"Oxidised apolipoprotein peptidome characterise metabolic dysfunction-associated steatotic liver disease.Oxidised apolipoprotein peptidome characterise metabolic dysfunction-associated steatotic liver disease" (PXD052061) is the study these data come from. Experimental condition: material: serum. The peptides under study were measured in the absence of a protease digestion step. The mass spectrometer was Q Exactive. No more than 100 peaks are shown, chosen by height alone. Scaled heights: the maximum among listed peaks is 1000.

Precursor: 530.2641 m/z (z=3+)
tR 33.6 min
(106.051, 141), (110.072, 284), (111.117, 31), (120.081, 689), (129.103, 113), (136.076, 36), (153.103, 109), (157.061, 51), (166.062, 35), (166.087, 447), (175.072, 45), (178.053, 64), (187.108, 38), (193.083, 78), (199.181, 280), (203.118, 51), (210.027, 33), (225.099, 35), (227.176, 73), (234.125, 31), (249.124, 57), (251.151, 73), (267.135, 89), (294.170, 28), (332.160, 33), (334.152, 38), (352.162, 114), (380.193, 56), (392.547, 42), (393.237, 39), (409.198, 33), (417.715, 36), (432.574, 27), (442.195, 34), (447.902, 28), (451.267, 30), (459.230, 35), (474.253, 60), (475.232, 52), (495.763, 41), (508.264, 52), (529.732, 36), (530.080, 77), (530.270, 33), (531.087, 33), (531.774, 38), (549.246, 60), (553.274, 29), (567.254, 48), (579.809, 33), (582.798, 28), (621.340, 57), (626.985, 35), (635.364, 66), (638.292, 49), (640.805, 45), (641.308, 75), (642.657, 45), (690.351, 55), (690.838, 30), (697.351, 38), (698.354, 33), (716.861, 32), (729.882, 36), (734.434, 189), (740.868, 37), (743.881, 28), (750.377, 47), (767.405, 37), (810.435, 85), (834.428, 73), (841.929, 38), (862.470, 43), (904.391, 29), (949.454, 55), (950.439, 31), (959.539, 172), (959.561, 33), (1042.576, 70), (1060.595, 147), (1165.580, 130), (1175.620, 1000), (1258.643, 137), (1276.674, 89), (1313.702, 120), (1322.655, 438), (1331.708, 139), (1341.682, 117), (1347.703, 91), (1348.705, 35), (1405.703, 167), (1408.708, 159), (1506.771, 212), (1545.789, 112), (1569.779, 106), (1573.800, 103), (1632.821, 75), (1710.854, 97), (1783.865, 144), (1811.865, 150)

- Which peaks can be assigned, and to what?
  110.07 immonium H, 120.08 immonium F, 166.09 y1, 199.18 a2, 227.18 b2, 249.12 y2-H2O, 267.14 y2, 294.17 HR internal, 393.24 HRV internal, 409.20 DHR internal, 442.20 PQTD internal, 508.26 DHRV internal, 530.27 p+++, 635.36 b5, 734.43 b6, 959.54 b8, 1042.58 b9-H2O, 1060.60 b9, 1175.62 b10, 1322.66 b11, 1405.70 b12-H2O

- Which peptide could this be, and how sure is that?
  LLDHRVPQTDM(+15.99)TF - 99%

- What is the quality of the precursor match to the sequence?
  The m/z calculates to 530.2645, so the error is -0.7 ppm.

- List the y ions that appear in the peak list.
  y1 and y2.